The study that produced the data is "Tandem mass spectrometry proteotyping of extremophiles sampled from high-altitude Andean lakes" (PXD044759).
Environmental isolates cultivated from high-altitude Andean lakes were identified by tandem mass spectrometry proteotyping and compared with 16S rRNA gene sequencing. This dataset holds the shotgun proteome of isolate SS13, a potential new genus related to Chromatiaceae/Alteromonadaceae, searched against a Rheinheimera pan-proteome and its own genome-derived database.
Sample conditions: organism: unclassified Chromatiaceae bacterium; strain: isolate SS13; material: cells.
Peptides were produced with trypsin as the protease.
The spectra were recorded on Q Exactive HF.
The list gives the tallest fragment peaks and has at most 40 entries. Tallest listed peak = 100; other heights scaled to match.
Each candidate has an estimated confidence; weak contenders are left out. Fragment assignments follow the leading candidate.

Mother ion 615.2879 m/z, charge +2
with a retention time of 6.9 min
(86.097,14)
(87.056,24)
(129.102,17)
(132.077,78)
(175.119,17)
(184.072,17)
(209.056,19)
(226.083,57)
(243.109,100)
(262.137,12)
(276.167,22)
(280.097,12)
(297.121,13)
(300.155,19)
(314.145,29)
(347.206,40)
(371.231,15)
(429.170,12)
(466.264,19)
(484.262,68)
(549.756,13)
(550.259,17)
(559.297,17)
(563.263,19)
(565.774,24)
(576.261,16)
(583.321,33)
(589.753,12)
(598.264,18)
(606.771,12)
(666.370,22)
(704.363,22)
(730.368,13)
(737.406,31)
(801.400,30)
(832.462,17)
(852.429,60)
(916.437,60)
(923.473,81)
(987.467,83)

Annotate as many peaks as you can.
* 175.12 = y(1)
* 276.17 = y(2)
* 347.21 = y(3)
* 484.26 = y(4)
* 583.32 = y(5)
* 730.37 = y(6)
* 801.40 = y(7)
* 916.44 = y(8)
* 987.47 = y(9)
* 243.11 = b(2)
* 314.15 = b(3)
* 429.17 = b(4)
* 666.37 = y(6)-CH4SO
* 737.41 = y(7)-CH4SO
* 852.43 = y(8)-CH4SO
* 923.47 = y(9)-CH4SO
* 549.76 = y(10)-NH3++
* 226.08 = b(2)-NH3
* 297.12 = b(3)-NH3
* 87.06 = a(1)
* 606.77 = parent-NH3++
* 550.26 = y(10)-NH3++ isotope

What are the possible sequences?
#1 NQADAM[+15.9949]VHATR | 0.99

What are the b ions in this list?
b2, b3 and b4.